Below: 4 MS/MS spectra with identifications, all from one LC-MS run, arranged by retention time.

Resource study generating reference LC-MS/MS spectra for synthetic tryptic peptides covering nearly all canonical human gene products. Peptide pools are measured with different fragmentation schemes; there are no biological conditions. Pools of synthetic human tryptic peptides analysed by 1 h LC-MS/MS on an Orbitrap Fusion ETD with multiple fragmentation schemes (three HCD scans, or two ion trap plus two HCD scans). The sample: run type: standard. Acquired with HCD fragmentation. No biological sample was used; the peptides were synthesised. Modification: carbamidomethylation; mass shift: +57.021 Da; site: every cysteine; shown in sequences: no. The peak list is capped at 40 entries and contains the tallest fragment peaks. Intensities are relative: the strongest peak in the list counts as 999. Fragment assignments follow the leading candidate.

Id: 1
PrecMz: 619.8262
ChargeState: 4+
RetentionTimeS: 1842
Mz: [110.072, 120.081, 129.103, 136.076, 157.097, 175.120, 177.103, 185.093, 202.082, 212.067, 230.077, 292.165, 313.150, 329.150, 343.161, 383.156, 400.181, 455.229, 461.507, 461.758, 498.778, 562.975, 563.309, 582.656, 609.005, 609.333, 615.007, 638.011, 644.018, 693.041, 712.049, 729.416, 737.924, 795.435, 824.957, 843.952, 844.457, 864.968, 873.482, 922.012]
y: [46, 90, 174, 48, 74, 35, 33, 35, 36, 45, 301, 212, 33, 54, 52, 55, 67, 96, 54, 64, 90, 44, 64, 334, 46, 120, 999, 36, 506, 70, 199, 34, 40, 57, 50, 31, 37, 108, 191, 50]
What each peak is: 175.120: y1 +R; 737.924: y15^2; 824.957: y17^2 +SS; 873.482: y18^2 +P; 582.656: y18^3; 922.012: y19^2 +P; 615.007: y19^3; 644.018: y20^3 +S; 693.041: y21^3 +F; 712.049: y22^3 +G; 230.077: b2 +DN; 343.161: b3 +L; 400.181: b4 +G; 729.416: y15-17^2; 864.968: y18-17^2; 212.067: b2-18; 383.156: b4-17; 202.082: a2; 129.103: GV-28 internal; 157.097: GV internal; 185.093: SP internal; 120.081: immonium F
Best match: DNLGFSPPSSPGVVRGGQAPRPGAR [good, 90%]
Formula: C106H170N36O33; Monoisotopic mass: 2475.2731 Da; Bond coverage: 9 of 24; Precursor neutral mass: 2475.276 Da

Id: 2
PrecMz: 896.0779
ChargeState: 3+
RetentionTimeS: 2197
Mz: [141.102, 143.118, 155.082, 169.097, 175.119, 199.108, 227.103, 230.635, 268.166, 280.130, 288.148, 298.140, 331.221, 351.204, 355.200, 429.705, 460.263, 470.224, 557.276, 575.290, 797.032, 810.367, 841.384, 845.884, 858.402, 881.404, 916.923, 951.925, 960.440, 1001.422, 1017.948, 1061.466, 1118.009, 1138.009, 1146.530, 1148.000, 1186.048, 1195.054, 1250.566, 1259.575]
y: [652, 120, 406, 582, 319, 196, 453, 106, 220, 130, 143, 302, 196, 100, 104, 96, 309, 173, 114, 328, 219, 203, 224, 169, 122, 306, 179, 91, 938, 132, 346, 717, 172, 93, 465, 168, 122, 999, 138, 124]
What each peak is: 175.119: y1 +R; 331.221: y2 +R; 460.263: y3 +E; 230.635: y3^2; 575.290: y4 +D; 288.148: y4^2; 858.402: y7 +PAD; 429.705: y7^2; 810.367: y13^2; 845.884: y14^2 +A; 881.404: y15^2 +A; 916.923: y16^2 +A; 960.440: y17^2 +S; 1017.948: y18^2 +D; 1061.466: y19^2 +S; 1118.009: y20^2 +L; 1146.530: y21^2 +G; 1195.054: y22^2 +P; 797.032: y22^3; 1259.575: y23^2 +E; 169.097: b2 +AP; 298.140: b3 +E; 557.276: y4-18; 841.384: y7-17; 951.925: y17-17^2; 1138.009: y21-17^2; 1186.048: y22-18^2; 1250.566: y23-18^2; 280.130: b3-18; 141.102: a2; 155.082: PG internal; 199.108: PE-28 internal; 227.103: PE internal; 268.166: PGL internal; 355.200: PGLS internal; 470.224: PGLSD internal
Best match: APEPGLSDSAAASQWSLCPADDERR [firm, 99%]
Formula: C111H172N34O42S; Monoisotopic mass: 2685.2089 Da; Bond coverage: 16 of 24; Precursor neutral mass: 2685.212 Da

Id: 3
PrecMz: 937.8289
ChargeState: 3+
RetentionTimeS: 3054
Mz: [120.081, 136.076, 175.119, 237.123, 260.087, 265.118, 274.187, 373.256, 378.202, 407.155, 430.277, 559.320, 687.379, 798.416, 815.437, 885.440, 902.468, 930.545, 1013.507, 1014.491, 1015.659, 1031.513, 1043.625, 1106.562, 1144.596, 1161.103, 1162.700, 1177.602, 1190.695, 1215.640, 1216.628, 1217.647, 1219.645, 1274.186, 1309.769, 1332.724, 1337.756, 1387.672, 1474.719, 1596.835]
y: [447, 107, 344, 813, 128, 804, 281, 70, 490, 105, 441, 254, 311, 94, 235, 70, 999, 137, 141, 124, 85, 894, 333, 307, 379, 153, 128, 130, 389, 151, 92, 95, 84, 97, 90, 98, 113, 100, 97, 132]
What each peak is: 175.119: y1 +R; 274.187: y2 +V; 373.256: y3 +V; 430.277: y4 +G; 559.320: y5 +E; 687.379: y6 +Q; 815.437: y7 +Q; 902.468: y8 +S; 1031.513: y9 +E; 1144.596: y10 +L; 1215.640: y11 +A; 1387.672: y13 +GD; 1474.719: y14 +S; 1161.103: y21^2; 1217.647: y22^2 +I; 1274.186: y23^2 +I; 265.118: b2 +TY; 378.202: b3 +I; 930.545: b8; 1043.625: b9 +L; 1190.695: b10 +F; 1337.756: b11 +F; 1596.835: b14 +SGD; 798.416: y7-17; 885.440: y8-17; 1013.507: y9-18; 1014.491: y9-17; 237.123: a2; 1162.700: a10; 1309.769: a11; 260.087: SGD internal; 407.155: FSGD internal; 120.081: immonium F; 136.076: immonium Y
Best match: TYIIPRSVLFFSGDALESQQEGVVR [firm, 99%]
Formula: C127H199N33O39; Monoisotopic mass: 2810.4603 Da; Bond coverage: 19 of 24; Precursor neutral mass: 2810.465 Da

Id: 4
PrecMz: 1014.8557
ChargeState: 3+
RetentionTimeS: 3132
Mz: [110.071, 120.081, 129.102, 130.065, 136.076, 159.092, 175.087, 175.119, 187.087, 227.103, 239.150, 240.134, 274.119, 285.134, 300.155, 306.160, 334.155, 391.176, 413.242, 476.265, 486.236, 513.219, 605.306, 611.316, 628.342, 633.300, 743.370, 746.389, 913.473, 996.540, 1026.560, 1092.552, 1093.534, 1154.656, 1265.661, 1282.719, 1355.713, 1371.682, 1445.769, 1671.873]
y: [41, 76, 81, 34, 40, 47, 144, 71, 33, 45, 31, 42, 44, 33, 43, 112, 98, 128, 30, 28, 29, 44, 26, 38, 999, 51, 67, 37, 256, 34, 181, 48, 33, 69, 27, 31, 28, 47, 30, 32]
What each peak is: 175.119: y1 +R; 628.342: y5; 743.370: y6 +D; 913.473: y8 +GI; 1026.560: y9 +L; 1154.656: y10 +K; 1282.719: y11 +Q; 1445.769: y12 +Y; 1671.873: y14 +PE; 1092.552: y18^2; 334.155: b2 +FW; 391.176: b3 +G; 633.300: b5 +LE; 746.389: b6 +I; 996.540: b8 +IH; 1371.682: b11 +FNN; 611.316: y5-17; 306.160: a2; 605.306: a5; 227.103: PE internal; 285.134: HF internal; 300.155: GLE internal; 413.242: GLEI internal; 486.236: WGLE internal; 513.219: HFNN internal; 110.071: immonium H; 120.081: immonium F; 136.076: immonium Y; 159.092: immonium W
Best match: FWGLEIIHFNNPEYQKLGIDPINER [firm, 99%]
Formula: C142H208N36O39; Monoisotopic mass: 3041.5399 Da; Bond coverage: 15 of 24; Precursor neutral mass: 3041.545 Da